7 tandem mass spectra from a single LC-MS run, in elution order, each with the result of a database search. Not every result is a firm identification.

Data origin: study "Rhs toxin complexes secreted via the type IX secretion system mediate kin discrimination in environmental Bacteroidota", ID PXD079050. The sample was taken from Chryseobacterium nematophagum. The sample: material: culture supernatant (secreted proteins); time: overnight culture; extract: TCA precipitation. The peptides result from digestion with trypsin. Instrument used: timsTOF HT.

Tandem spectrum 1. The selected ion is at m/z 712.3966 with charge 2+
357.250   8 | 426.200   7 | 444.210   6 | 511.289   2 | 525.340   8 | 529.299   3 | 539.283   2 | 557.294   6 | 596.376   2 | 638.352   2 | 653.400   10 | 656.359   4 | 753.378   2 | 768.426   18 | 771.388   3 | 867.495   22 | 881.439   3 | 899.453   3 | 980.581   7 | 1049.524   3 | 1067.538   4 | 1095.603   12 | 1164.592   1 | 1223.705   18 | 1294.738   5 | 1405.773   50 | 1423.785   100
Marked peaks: 1423.785 (precursor) | 867.495 (y9) | 768.426 (y8) | 1223.705 (y12) | 1095.603 (y11) | 653.400 (y7) | 357.250 (y3) | 525.340 (y5) | 426.200 (b4-H2O) | 980.581 (y10) | 557.294 (b5) | 444.210 (b4) | 1294.738 (y13) | 1067.538 (b11) | 656.359 (b6) | 771.388 (b7) | 899.453 (b9) | 881.439 (b9-H2O) | 1049.524 (b11-H2O) | 529.299 (a5) | 539.283 (b5-H2O) | 753.378 (b7-H2O) | 638.352 (b6-H2O) | 596.376 (y6) | 1164.592 (b12)
Candidate peptides:
- EAKDIVDGAPAPIK - 0.99
Calculated mass: 1422.7718 Da; Error: +4.8 ppm

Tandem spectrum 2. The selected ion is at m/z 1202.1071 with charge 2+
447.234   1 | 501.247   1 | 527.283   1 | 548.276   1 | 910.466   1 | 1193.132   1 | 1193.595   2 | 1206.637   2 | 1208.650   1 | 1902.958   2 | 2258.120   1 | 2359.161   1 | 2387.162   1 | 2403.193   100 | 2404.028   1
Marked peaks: 2403.193 (precursor) | 1902.958 (y16) | 1193.595 (precursor-NH3++) | 548.276 (y4) | 501.247 (b4) | 910.466 (b8) | 447.234 (y3)
Candidate peptides:
- IYSHPQALAQSFHFLDTHYK - 0.60

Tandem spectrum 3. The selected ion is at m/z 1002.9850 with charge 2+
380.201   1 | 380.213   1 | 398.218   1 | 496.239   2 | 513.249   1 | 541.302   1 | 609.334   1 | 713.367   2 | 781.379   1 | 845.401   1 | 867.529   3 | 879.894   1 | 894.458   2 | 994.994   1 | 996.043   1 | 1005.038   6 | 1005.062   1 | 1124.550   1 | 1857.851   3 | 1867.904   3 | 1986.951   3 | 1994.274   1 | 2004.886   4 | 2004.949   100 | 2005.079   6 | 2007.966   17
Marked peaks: 2004.949 (precursor) | 1867.904 (y16) | 496.239 (y4) | 894.458 (y8) | 713.367 (b6) | 380.213 (b3-H2O) | 398.218 (b3) | 781.379 (y7) | 609.334 (y5) | 513.249 (b4)
Candidate peptides:
- HFLDTVC[+57.0215]THIGDLDYAK - 0.90
Calculated mass: 2003.9411 Da; Error: +7.1 ppm

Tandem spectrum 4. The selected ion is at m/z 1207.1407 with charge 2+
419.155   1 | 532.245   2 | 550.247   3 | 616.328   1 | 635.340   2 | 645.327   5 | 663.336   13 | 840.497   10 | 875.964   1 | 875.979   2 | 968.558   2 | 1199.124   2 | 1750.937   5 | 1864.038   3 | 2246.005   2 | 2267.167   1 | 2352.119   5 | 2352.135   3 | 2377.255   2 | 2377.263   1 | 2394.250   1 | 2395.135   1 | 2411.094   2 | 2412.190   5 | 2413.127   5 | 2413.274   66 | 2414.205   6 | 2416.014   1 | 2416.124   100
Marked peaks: 2413.274 (precursor) | 663.336 (b6) | 840.497 (y7) | 645.327 (b6-H2O) | 1750.937 (y15) | 1864.038 (y16) | 550.247 (b5) | 532.245 (b5-H2O) | 635.340 (a6) | 875.979 (y15++) | 968.558 (y8) | 2267.167 (b20) | 419.155 (b4-H2O)
Candidate peptides:
- EGSYLLPLQNTTQQPQLQNLK - 0.90
Calculated mass: 2412.2649 Da; Error: +0.8 ppm

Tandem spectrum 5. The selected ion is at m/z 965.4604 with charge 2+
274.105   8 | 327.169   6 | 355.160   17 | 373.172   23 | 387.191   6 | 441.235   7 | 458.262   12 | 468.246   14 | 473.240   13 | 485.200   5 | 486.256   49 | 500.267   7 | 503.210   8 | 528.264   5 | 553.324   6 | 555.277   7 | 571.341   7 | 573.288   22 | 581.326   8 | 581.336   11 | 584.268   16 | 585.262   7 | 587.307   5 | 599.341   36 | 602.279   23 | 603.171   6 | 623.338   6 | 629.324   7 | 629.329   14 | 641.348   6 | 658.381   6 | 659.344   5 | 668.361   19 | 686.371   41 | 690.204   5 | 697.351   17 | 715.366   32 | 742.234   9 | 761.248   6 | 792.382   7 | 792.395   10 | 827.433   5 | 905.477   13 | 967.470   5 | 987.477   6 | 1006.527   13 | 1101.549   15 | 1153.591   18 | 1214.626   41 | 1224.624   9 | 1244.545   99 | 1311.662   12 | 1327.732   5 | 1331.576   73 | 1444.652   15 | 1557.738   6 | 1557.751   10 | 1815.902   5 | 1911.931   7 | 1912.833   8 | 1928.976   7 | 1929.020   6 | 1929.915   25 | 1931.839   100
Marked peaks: 1244.545 (y10) | 1331.576 (y11) | 486.256 (b5) | 686.371 (b7) | 599.341 (b6) | 1929.915 (precursor) | 373.172 (b4) | 668.361 (b7-H2O) | 355.160 (b4-H2O) | 1444.652 (y12) | 468.246 (b5-H2O) | 458.262 (a5) | 581.326 (b6-H2O) | 274.105 (b3) | 571.341 (a6) | 658.381 (a7) | 1557.738 (y13) | 827.433 (y7)
Candidate peptides:
- GDTVLLSPC[+57.0215]C[+57.0215]ASFDLFK - 0.90
Calculated mass: 1928.9012 Da; Error: +2.6 ppm

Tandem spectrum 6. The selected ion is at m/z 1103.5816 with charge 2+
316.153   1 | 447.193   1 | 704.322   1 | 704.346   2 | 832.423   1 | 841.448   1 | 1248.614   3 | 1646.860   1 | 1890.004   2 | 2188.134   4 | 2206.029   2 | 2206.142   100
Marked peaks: 2206.142 (precursor) | 1248.614 (y11) | 704.322 (y6) | 1646.860 (y15) | 316.153 (b3) | 832.423 (y7) | 447.193 (b4) | 841.448 (b8-H2O)
Candidate peptides:
- SIDMILSVVSESIKEGQSQR - 0.90
Calculated mass: 2205.1311 Da; Error: +8.0 ppm

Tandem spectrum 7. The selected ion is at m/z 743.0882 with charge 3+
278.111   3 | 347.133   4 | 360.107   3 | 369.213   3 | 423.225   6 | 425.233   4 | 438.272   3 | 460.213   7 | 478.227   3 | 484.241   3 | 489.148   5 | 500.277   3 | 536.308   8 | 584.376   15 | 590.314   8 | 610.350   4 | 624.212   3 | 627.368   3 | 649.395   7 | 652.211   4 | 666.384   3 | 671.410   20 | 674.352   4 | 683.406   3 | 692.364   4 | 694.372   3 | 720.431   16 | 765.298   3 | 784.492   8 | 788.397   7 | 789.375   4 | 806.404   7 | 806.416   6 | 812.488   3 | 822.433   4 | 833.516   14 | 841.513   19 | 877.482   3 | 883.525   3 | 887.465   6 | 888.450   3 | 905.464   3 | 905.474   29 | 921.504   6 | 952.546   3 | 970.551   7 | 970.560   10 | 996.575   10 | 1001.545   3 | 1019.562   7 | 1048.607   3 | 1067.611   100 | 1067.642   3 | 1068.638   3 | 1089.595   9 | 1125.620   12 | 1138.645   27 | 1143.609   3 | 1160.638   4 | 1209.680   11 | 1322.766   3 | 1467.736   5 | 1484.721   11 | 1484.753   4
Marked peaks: 1067.611 (y10) | 905.474 (b8) | 1138.645 (y11) | 671.410 (y6) | 841.513 (y8) | 584.376 (y5) | 1209.680 (y12) | 970.560 (y9) | 1089.595 (b10) | 784.492 (y7) | 788.397 (b7-H2O) | 806.404 (b7) | 460.213 (b4-H2O) | 887.465 (b8-H2O) | 674.352 (b6-H2O) | 692.364 (b6) | 347.133 (b3-H2O) | 789.375 (b7-NH3) | 1160.638 (b11) | 484.241 (PEGIS internal) | 1322.766 (y13) | 952.546 (y9-H2O) | 478.227 (b4) | 278.111 (b2) | 888.450 (b8-NH3) | 1143.609 (b11-NH3) | 877.482 (a8) | 438.272 (PLQV internal)
Candidate peptides:
- NYSLITNVLAAPEGISPLQVK - 0.99
Calculated mass: 2226.2260 Da; Error: +7.5 ppm